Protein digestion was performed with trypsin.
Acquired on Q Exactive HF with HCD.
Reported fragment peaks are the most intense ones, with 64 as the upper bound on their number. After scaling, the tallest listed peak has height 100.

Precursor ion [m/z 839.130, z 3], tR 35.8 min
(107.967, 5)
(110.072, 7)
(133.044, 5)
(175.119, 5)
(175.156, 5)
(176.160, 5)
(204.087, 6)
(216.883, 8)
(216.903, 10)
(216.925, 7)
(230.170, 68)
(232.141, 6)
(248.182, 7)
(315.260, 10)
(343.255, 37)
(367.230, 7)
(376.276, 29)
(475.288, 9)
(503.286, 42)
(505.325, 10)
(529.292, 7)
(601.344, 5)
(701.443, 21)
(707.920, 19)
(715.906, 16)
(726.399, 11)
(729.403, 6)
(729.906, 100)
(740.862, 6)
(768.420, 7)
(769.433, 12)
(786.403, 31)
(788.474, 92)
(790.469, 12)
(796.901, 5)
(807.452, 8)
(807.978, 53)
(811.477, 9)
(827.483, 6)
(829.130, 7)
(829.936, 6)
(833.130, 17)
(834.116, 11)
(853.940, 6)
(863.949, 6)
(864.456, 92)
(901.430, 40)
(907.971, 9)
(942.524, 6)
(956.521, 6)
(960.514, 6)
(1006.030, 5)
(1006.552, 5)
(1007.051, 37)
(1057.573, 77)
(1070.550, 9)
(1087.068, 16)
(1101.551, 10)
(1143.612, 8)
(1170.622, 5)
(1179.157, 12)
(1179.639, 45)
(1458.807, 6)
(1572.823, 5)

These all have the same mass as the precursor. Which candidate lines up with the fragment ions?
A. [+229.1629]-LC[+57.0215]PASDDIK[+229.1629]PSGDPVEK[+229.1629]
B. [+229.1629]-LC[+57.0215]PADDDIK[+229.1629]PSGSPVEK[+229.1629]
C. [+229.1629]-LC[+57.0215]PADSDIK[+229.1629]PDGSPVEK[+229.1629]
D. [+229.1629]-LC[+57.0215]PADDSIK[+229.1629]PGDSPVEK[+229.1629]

Chosen: D ([+229.1629]-LC[+57.0215]PADDSIK[+229.1629]PGDSPVEK[+229.1629]).

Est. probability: 0.99
Fragment ions:
133.044	Imm-C(cam)
230.170	tag ion
315.260	a1
343.255	b1
376.276	y1
475.288	a2
503.286	b2
505.325	y2
529.292	y8^2+
701.443	y4
707.920	y9^2+
729.906	b9^2+
769.433	b10-H2O^2+
786.403	b5
788.474	y5
807.978	y11^2+
833.130	precursor-H2O^3+
864.456	b12^2+
901.430	b6
907.971	b13^2+
960.514	y7
1006.030	b15^2+
1007.051	y15^2+
1057.573	y8
1070.550	b16^2+
1087.068	y16^2+
1101.551	b8
1458.807	b9